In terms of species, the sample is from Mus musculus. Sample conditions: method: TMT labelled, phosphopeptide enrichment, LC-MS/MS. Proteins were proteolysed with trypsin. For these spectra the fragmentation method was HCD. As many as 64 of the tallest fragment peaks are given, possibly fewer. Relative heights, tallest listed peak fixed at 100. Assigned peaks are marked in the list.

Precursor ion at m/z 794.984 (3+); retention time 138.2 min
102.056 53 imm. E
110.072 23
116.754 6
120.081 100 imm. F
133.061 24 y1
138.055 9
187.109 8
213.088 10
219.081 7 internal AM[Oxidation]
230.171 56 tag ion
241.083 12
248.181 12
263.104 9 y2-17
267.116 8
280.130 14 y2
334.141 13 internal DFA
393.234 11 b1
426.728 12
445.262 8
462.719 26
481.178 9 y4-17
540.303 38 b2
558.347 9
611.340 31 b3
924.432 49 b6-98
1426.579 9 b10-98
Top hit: [TMT6plex]-YFAES[Phospho]DEEEDVDFAM[Oxidation]FN
Certainty: 0.90
Mods: a TMT 6/10/11-plex tag on the N-terminus, phosphorylation on S5 and oxidation on M15 | Calculated mass: 2381.9126 Da | Bonds covered: 5 of 16 | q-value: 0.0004 | Organism: Mus musculus | Observed mass: 2381.930 Da | Order taken from the database: E4-M15